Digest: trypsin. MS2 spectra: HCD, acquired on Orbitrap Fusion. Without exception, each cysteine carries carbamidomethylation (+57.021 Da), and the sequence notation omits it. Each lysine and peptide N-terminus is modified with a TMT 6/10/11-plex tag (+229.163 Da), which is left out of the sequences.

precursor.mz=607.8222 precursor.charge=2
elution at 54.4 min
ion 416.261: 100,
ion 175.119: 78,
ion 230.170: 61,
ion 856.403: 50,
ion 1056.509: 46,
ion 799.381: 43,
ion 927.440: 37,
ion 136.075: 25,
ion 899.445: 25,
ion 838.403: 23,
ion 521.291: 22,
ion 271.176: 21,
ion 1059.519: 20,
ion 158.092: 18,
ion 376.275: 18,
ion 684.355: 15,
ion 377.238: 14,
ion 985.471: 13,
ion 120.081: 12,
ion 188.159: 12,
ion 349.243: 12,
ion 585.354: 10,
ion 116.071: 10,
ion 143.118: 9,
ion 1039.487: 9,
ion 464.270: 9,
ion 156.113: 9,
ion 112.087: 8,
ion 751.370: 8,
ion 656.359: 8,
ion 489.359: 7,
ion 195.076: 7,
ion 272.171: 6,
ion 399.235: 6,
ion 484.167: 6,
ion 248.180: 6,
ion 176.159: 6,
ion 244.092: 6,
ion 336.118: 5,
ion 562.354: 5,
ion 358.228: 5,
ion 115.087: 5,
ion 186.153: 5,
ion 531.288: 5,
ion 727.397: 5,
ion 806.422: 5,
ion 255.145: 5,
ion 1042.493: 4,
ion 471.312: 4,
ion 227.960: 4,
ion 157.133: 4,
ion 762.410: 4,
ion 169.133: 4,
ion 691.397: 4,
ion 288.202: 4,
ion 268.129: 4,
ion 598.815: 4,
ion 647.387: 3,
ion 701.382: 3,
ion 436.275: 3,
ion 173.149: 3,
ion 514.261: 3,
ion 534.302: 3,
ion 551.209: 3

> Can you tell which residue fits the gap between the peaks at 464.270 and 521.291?
The gap is 57.021, which matches glycine (G), residue mass 57.021.

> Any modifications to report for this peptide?
No, none to report.

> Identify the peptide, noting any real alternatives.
{"FSGYDGAIR": "almost certain, 99%"}

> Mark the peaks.
y1	175.119
y2	288.202
y4	416.261
y5	531.288
y7	751.370
y8	838.403
b1	377.238
b2	464.270
b3	521.291
b4	684.355
b5	799.381
b6	856.403
b7	927.440
y1-NH3	158.092
y2-NH3	271.176
y4-NH3	399.235
y5-NH3	514.261
a1	349.243
a2	436.275
a4	656.359
a7	899.445
precursor-H2O^2+	598.815
DGA internal	244.092
GYD internal	336.118
R-NH3 immonium	112.087
F immonium	120.081
Y immonium	136.075
whole tag	230.170

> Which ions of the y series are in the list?
y1, y2, y4, y5, y7 and y8.